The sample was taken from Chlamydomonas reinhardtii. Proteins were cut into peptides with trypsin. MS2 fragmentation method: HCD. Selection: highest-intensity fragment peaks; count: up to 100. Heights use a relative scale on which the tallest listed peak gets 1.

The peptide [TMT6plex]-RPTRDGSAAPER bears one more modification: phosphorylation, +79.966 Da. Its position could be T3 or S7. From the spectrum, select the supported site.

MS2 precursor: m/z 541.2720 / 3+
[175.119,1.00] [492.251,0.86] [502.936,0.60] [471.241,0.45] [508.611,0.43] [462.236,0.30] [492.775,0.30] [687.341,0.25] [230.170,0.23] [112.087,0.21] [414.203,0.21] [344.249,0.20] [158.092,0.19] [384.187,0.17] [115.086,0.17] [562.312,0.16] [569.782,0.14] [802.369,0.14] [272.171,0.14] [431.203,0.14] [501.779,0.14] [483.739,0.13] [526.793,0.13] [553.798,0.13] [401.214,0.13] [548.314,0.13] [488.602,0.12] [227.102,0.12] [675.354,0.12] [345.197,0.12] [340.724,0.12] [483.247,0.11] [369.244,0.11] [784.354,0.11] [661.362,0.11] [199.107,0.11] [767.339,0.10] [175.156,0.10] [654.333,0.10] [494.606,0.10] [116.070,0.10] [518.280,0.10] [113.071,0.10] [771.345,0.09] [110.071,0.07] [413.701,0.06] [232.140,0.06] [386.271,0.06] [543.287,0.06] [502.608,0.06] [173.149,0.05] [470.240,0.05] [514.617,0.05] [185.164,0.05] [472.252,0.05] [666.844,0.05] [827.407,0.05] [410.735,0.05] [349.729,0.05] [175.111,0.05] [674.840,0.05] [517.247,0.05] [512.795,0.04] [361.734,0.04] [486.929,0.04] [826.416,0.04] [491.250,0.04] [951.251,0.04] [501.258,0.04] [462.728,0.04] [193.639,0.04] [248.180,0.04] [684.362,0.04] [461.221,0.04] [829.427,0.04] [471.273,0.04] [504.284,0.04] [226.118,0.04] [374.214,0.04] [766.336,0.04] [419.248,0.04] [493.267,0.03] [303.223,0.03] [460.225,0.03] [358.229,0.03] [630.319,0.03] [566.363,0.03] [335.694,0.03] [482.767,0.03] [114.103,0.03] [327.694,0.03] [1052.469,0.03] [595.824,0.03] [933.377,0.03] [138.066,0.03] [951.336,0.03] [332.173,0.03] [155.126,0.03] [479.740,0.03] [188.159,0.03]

Modified at T3: [TMT6plex]-RPT[Phospho]RDGSAAPER. With the modification on T3 there is a fit to y6 at 630.319, y7 at 687.341 and y8 at 802.369; with it on S7 there is not.

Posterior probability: 99%
Identified fragments: immonium R-NH3 = 112.087, y1-NH3 = 158.092, y1 = 175.119, b1 2+ = 193.639, intact tag = 230.170, b4-H3PO4 2+ = 361.734, y3-NH3 = 384.187, b1 = 386.271, y3 = 401.214, b5-H3PO4 2+ = 419.248, y4 = 472.252, y9 2+ = 479.740, p-H3PO4 3+ = 508.611, b8-H3PO4 2+ = 526.793, y5 = 543.287, b9-H3PO4 2+ = 562.312, b3-H3PO4 = 566.363, y11-H3PO4 2+ = 569.782, y6 = 630.319, b11-H3PO4 2+ = 675.354, y7 = 687.341, y8-H2O = 784.354, y8 = 802.369